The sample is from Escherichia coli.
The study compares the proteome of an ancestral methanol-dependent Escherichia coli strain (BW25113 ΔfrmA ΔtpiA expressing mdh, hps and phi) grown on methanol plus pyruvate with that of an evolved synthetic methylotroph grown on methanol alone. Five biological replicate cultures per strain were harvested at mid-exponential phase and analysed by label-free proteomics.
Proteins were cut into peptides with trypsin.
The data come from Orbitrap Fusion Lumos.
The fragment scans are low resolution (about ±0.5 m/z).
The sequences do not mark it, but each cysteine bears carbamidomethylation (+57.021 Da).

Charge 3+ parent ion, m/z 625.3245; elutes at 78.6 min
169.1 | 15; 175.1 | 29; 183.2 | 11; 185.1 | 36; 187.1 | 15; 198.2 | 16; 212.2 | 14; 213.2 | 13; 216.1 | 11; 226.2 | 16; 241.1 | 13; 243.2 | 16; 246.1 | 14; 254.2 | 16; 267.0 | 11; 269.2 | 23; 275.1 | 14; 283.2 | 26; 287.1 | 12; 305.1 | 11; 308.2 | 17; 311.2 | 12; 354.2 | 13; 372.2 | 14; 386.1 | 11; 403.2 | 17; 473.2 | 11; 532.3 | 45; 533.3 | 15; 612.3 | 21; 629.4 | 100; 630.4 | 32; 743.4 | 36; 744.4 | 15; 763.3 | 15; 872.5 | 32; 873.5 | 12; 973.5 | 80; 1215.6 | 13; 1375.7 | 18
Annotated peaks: 175.1 y1, 532.3 y4, 629.4 y5, 743.4 y6, 872.5 y7, 973.5 y8, 1215.6 y10, 1375.7 y11, 287.1 b4, 305.1 y2-NH3, 612.3 y5-NH3, 169.1 b3-NH3, 269.2 b4-H2O, 372.2 y6++ or a5, 533.3 y4 13C, 630.4 y5 13C, 744.4 y6 13C
Putative peptide: AGGTLVCNKTENPPLFR
Certainty: near certain
PTMs: only the fixed ones
Molecular formula: C81H132N24O25S
Calculated mass: 1872.9516 Da
Precursor mass error: +0.0 ppm
Intensity explained: 59%
Bonds covered: 9 of 16
Species: Escherichia coli
Neutral mass: 1872.952 Da
Stretches of unproven order: A1-T4, L5-V6, N8-K9, P14-F16